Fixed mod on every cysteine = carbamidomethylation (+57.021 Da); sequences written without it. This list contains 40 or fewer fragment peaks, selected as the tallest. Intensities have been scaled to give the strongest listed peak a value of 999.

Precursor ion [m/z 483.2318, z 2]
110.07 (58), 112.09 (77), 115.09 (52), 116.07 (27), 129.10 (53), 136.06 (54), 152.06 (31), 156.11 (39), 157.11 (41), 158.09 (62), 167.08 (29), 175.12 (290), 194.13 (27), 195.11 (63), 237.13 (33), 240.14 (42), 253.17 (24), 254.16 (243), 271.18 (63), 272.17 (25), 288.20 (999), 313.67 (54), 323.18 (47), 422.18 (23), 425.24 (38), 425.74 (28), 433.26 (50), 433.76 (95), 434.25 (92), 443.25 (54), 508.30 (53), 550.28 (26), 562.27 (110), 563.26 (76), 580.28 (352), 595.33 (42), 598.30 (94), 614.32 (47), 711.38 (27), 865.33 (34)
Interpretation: RPS[Phospho]AADIR [firm, 99%]
Calculated mass: 964.4491 Da
Mass error: -0.1 ppm
Share of listed intensity explained: 65%
Backbone bonds with an ion: 3 of 7
Protein: Polarized growth protein Boi2 (NCU06648, Q7S7I3)
Residues: 374-381
Taxon: Neurospora crassa
Precursor neutral mass: 964.449 Da
Residues the ladder does not order: R1-P2, S3-D6
Marked peaks: 112.09 = immonium R-NH3, 157.11 = y1-H2O, 158.09 = y1-NH3, 175.12 = y1, 237.13 = b2-NH3, 254.16 = b2, 271.18 = y2-NH3, 288.20 = y2, 323.18 = b3-H3PO4, 434.25 = precursor-H3PO4²⁺, 580.28 = b6-H3PO4, 614.32 = y6-H3PO4, 711.38 = y7-H3PO4

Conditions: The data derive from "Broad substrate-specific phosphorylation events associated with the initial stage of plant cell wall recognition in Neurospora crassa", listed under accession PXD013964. The sample under study is from Neurospora crassa. Conditions of this sample: strain: FGSC 2489; genotype: wild type; medium: Vogel's salts, pre-grown on 2% sucrose; treatment: D-glucose; dose: 2 mM; time: 2 minute; extract: IMAC phosphopeptide enrichment. The protease here was trypsin. MS used: Q Exactive.